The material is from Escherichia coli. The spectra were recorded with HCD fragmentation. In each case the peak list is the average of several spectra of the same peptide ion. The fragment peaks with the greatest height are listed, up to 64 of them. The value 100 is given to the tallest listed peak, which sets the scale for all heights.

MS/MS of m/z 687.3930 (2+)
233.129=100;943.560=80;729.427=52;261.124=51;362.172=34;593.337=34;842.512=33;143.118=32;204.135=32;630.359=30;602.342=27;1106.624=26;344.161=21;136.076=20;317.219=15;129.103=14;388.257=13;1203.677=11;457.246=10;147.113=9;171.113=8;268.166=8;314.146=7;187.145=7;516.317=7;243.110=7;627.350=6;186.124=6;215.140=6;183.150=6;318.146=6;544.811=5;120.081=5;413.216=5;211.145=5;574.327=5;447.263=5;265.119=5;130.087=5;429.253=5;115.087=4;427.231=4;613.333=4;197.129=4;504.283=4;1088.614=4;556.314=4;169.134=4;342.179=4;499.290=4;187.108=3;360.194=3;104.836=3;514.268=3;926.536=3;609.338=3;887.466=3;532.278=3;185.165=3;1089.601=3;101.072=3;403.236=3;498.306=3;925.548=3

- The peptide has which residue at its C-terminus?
  That is lysine (K).

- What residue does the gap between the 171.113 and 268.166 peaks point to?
  That is a gap of 97.053, so it matches proline (P) (residue mass 97.053).

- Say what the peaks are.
  147.113 y1; 204.135 y2; 317.219 y3; 388.257 y4; 516.317 y5; 630.359 y6; 729.427 y7; 842.512 y8; 943.560 y9; 1106.624 y10; 1203.677 y11; 602.342 y11++; 171.113 b2; 268.166 b3; 532.278 b5; 129.103 y1-H2O; 130.087 y1-NH3; 186.124 y2-H2O; 187.108 y2-NH3; 499.290 y5-NH3; 613.333 y6-NH3; 925.548 y9-H2O; 926.536 y9-NH3; 1088.614 y10-H2O; 1089.601 y10-NH3; 544.811 y10-H2O++; 593.337 y11-H2O++; 413.216 b4-H2O; 514.268 b5-H2O; 627.350 b6-H2O; 143.118 a2; 504.283 a5; 183.150 int LP-CO; 187.145 int TI-CO; 197.129 int TI-H2O; 211.145 int LP; 215.140 int TI; 233.129 int PY-CO; 243.110 int NQ; 261.124 int PY; 265.119 int YT; 314.146 int NQA; 342.179 int VNQ; 344.161 int PYT-H2O; 362.172 int PYT; 427.231 int NQAL; 574.327 int PYTIV; 101.072 immonium Q; 136.076 immonium Y

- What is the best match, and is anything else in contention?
  GLPYTIVNQALGK
Reliability: 99%

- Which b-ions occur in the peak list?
  b2, b3 and b5.

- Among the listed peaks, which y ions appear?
  y1, y2, y3, y4, y5, y6, y7, y8, y9, y10 and y11.

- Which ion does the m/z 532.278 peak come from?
  What appears at m/z 532.278 is b5, namely the first 5 residues (GLPYT), charge 1+.